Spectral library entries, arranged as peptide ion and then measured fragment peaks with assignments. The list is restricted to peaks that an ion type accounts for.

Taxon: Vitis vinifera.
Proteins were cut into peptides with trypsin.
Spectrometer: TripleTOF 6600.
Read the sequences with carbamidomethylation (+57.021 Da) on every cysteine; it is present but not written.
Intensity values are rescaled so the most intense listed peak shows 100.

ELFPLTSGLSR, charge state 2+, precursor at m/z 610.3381
120.081	49	F immonium
183.148	18	internal PL-CO
211.145	6	internal PL
215.140	38	a2
225.120	10	b2-H2O
243.134	43	b2
245.125	4	y2-NH3
262.149	2	y2
312.191	2	internal PLT
358.214	3	y3-NH3
372.188	2	b3-H2O
390.204	6	b3
406.737	6	y8-H2O++
415.738	51	y8++
432.260	3	y4
469.244	2	b4-H2O
480.275	2	y9-H2O++
489.279	14	y9++
489.789	5	y9++ M+1
519.291	16	y5
520.287	2	y5 M+1
620.336	29	y6
733.422	18	y7
813.449	3	y8-NH3
830.473	100	y8
977.551	8	y9
Match confidence: 99%

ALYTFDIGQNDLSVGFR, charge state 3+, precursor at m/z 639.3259
120.080	50	F immonium
136.074	97	Y immonium
157.133	28	a2
185.129	22	b2
201.120	22	internal LS
229.114	28	internal DI
348.191	22	b3
379.213	33	y3
449.238	22	b4
478.271	50	y4
565.306	100	y5
678.404	22	y6
793.411	14	y7
907.456	31	y8
1092.554	44	y10
Match confidence: 99%

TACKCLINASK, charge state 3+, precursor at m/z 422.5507
129.102	11	y1-H2O
145.099	73	a2
147.111	6	y1
173.096	33	b2
200.137	11	internal IN-CO
228.133	6	internal IN
234.145	11	y2
305.177	6	y3
401.208	6	y4-H2O
402.192	6	y4-NH3
402.215	11	internal KCL
419.220	100	y4
532.310	26	y5
538.768	11	y9-NH3++
547.282	94	y9++
582.797	48	y10++
645.397	11	y6
734.339	36	b6
933.518	11	y8
Match confidence: 99%